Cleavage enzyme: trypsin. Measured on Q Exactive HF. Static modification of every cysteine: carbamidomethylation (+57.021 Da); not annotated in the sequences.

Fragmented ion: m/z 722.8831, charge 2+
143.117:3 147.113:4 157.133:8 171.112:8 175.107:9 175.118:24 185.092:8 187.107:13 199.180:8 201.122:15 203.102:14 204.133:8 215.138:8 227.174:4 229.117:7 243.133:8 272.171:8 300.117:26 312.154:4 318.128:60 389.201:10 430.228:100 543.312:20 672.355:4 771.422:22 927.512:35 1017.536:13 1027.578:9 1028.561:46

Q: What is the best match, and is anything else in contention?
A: TTDVTGVVQ(+0.98)LPEGK - 98%

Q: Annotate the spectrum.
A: 147.113 y1, 175.107 a2, 185.092 b2-H2O, 187.107 y2-NH3, 201.122 int. VT, 203.102 b2, 204.133 y2, 215.138 int. Q(+0.98)L-CO, 229.117 int. VQ(+0.98), 243.133 int. Q(+0.98)L, 300.117 b3-H2O, 318.128 b3, 430.228 y4, 543.312 y5, 672.355 y6, 771.422 y7, 927.512 y9, 1028.561 y10

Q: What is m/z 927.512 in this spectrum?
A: Assignment for m/z 927.512: y9, i.e. the last 9 residues (GVVQLPEGK), charge 1+.